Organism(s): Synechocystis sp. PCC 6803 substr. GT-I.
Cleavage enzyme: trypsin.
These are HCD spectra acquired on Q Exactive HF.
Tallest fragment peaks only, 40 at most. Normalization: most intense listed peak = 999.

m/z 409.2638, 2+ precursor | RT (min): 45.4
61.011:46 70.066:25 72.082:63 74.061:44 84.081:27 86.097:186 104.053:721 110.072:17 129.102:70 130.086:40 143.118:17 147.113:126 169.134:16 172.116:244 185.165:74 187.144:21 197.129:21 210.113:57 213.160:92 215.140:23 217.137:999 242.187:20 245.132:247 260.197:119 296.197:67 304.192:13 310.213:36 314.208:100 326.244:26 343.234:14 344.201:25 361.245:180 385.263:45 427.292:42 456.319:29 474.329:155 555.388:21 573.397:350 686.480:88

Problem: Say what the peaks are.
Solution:
immonium V: 72.082
immonium T: 74.061
immonium K-NH3: 84.081
immonium L/I: 86.097
immonium M: 104.053
y1-H2O: 129.102
y1-NH3: 130.086
y1: 147.113
int(LV-CO): 185.165
int(LT-CO): 187.144
int(LT-H2O): 197.129
int(LV): 213.160
int(LT): 215.140
a2: 217.137
y2-H2O: 242.187
b2: 245.132
y2: 260.197
int(VLT-H2O): 296.197
int(VLT): 314.208
int(LVL): 326.244
y3-H2O: 343.234
b3: 344.201
y3: 361.245
int(LVLT): 427.292
y4-H2O: 456.319
y4: 474.329
y5-H2O: 555.388
y5: 573.397
y6: 686.480

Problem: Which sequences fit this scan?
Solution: MLVLTLK
Confidence: near certain